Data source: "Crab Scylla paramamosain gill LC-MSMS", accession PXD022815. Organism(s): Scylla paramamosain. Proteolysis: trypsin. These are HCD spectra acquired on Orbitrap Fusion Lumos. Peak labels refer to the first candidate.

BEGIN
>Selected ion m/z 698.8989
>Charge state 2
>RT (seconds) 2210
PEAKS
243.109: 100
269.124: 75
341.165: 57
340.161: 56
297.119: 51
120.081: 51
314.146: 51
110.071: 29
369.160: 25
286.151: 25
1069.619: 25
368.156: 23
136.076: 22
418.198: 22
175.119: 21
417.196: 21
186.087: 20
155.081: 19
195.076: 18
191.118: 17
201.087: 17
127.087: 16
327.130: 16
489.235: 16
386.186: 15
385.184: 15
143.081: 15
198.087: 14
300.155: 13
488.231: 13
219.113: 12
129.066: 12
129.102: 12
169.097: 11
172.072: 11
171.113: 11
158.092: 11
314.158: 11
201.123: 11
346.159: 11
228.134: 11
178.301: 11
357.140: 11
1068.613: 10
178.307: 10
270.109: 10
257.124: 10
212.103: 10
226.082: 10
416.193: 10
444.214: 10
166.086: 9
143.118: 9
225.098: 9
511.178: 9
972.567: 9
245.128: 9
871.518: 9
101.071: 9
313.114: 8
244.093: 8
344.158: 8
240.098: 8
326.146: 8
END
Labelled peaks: no ion series assigned
Suggested sequence: not identified